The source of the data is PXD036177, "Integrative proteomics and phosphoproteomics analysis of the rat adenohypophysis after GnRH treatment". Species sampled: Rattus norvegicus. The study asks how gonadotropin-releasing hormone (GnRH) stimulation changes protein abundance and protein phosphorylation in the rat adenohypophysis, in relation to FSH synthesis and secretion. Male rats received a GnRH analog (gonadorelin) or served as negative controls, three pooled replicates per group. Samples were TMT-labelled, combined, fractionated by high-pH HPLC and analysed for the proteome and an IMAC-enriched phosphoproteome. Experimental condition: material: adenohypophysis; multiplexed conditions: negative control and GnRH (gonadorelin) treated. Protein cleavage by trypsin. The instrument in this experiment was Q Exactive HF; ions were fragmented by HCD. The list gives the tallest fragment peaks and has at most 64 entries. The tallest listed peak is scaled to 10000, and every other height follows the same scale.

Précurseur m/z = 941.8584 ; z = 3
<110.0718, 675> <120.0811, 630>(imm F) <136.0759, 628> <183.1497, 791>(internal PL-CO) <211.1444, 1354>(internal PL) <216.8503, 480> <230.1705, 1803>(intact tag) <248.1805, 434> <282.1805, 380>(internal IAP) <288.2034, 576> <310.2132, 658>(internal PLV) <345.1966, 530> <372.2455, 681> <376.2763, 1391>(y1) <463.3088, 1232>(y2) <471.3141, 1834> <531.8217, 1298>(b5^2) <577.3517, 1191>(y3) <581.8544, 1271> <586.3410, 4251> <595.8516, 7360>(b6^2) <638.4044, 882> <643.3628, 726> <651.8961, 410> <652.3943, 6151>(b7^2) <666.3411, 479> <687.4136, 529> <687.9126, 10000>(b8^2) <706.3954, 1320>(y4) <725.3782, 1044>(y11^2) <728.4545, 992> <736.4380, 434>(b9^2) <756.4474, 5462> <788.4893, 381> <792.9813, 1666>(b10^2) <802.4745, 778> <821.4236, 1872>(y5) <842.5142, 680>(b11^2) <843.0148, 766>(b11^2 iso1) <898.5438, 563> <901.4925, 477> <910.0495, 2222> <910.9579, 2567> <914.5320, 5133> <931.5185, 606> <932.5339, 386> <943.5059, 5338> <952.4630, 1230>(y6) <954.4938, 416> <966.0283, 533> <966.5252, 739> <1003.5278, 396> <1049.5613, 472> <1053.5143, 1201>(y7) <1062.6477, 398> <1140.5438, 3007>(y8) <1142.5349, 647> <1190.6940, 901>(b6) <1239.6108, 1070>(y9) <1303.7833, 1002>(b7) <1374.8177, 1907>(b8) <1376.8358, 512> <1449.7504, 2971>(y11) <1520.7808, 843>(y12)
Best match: [+229.1629]-K[+229.1629]FAQEQIAPLVSTMDENSK[+229.1629]
Match probability: 0.99
PTMs: a TMT 6/10/11-plex tag on the N-terminus, a TMT 6/10/11-plex tag on K1 and a TMT 6/10/11-plex tag on K19
Chemical formula: C116[13C]12H210N27[15N]3O38S
Monoisotopic mass: 2822.5457 Da
Mass error: +2.7 ppm
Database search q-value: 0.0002
Species: Rattus norvegicus
Observed mass: 2822.553 Da